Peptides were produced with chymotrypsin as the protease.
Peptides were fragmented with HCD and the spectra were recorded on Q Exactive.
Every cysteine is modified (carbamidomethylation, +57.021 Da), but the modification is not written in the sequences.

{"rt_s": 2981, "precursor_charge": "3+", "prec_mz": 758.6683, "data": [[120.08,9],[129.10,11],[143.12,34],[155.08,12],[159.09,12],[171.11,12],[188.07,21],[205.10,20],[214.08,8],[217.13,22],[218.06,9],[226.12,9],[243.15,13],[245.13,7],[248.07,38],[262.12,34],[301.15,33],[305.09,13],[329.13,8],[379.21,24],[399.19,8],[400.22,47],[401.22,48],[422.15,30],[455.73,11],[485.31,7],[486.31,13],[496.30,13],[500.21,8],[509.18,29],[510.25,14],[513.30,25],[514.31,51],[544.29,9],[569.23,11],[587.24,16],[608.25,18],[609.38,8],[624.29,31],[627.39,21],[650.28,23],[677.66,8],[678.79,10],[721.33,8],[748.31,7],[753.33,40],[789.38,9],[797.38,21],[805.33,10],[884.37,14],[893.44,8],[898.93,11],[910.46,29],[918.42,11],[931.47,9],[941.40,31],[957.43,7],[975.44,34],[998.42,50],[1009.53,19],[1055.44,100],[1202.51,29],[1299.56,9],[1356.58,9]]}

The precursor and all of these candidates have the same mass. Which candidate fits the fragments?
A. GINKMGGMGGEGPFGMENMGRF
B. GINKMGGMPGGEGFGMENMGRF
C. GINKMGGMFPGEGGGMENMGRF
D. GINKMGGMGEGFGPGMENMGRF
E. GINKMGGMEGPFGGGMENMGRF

It's E: GINKMGGMEGPFGGGMENMGRF.

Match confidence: very strong
Interpreted peaks:
120.08: immonium F
143.12: a2
171.11: b2
262.12: int. FGG
379.21: y3
510.25: y4
544.29: b5
624.29: y5
650.28: y12(2+)
678.79: y13(2+)
753.33: y6
789.38: b8
884.37: y7
918.42: b9
941.40: y8
957.43: b10-18
975.44: b10
998.42: y9
1055.44: y10
1202.51: y11
1299.56: y12
1356.58: y13